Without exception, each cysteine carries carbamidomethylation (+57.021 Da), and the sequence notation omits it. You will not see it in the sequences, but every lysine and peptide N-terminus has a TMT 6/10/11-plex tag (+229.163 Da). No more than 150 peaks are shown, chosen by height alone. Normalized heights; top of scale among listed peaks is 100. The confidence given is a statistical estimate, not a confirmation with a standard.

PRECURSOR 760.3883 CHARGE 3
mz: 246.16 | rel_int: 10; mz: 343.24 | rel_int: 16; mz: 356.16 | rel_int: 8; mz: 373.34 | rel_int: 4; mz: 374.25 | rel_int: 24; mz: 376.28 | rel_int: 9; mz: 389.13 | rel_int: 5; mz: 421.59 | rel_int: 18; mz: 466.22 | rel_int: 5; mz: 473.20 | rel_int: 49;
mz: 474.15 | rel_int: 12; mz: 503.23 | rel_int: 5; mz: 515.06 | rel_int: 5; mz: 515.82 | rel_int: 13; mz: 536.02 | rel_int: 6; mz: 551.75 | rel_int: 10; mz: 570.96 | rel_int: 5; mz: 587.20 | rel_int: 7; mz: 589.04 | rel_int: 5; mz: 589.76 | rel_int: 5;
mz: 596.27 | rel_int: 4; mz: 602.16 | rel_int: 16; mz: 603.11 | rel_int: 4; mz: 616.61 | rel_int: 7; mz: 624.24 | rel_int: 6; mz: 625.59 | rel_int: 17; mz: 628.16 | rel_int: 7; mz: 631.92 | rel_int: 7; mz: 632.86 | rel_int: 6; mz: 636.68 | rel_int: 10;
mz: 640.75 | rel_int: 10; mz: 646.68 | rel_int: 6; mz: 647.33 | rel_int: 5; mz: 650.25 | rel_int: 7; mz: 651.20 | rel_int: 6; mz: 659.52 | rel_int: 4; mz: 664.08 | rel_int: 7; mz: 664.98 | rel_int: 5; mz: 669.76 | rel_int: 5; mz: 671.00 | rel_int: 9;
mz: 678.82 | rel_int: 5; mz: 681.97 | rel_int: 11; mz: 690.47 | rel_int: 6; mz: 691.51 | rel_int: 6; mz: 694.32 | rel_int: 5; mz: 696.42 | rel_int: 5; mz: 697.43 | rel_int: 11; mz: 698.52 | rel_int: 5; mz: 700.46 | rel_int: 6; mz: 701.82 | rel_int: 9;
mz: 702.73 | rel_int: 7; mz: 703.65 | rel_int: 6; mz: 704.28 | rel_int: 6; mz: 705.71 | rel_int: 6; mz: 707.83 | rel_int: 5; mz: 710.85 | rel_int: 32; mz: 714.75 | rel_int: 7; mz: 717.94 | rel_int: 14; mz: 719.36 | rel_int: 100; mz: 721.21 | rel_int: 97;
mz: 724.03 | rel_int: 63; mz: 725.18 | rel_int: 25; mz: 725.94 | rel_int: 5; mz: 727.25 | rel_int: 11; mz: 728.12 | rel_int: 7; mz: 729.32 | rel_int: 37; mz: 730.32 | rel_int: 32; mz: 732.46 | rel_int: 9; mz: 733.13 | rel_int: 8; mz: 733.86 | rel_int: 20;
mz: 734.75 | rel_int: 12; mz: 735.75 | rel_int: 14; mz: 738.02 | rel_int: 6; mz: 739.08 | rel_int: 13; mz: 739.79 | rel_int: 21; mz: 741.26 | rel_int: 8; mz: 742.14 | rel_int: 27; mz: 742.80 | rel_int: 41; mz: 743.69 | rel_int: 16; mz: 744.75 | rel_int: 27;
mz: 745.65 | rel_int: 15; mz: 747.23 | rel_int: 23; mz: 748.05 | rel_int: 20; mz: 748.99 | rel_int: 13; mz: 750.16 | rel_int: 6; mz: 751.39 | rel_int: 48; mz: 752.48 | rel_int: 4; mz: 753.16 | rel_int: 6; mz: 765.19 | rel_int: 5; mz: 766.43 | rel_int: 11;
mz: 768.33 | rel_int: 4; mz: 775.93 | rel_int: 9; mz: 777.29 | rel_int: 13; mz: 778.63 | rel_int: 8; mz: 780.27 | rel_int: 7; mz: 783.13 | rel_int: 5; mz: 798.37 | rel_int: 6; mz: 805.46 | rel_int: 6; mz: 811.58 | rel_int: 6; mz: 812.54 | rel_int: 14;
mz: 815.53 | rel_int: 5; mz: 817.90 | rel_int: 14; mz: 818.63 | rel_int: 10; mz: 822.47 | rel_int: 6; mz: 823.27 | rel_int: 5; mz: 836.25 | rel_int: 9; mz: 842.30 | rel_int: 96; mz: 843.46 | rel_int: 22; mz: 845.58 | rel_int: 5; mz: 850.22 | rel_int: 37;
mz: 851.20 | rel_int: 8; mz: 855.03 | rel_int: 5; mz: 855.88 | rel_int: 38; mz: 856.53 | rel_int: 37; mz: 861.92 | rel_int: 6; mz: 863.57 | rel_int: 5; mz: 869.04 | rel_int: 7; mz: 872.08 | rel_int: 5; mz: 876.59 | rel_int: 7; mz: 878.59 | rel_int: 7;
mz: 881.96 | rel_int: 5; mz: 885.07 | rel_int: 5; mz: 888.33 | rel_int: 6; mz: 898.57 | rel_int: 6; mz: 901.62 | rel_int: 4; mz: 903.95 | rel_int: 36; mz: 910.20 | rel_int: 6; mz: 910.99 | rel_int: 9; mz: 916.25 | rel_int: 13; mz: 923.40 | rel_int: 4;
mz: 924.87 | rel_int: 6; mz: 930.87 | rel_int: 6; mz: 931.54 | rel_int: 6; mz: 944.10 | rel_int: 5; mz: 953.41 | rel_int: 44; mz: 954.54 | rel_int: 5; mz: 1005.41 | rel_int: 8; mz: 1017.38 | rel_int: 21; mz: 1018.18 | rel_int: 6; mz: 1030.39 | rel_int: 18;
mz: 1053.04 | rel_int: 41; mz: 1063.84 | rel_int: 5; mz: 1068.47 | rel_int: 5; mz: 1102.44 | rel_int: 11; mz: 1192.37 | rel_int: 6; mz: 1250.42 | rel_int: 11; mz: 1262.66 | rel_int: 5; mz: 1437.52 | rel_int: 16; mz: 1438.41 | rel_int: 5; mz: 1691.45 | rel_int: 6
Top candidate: IPMSALPYCTWQEVQAR 0.99
Modified residues: only the fixed ones
Calculated mass: 2278.1441 Da
Precursor mass error: -0.5 ppm
Bond coverage: 14 of 16
Source protein: Autophagy-related protein 9A (Atg9a, Q68FE2)
Protein positions: 170-186
Taxon: Mus musculus
Stretches of unproven order: P2-M3, S4-A5
Fragment assignments:
y2 246.16
y3 374.25
y4 473.20
y5 602.16
y6 730.32
y7 916.25
y10²⁺ 671.00
y11 1437.52
y11²⁺ 719.36
y12²⁺ 775.93
y14²⁺ 855.03
b1 343.24
b5 729.32
b6 842.30
b8 1102.44
b8²⁺ 551.75
b9 1262.66
b13²⁺ 903.95
b14²⁺ 953.41
b16²⁺ 1053.04
y3-H2O 356.16
b11-H2O²⁺ 766.43
y8 or b15²⁺ 1017.38
y4 iso1 474.15
y5 iso1 603.11
b6 iso1 843.46
y11 iso1 1438.41

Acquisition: Sample species: Mus musculus. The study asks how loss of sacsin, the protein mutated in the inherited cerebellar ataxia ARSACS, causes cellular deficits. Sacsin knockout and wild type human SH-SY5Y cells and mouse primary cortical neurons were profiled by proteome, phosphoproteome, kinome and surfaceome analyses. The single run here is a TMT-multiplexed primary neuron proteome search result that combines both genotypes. The digestion used trypsin. Tandem mass spectra were obtained by CID. Expect fragment mass errors of up to 0.5 m/z.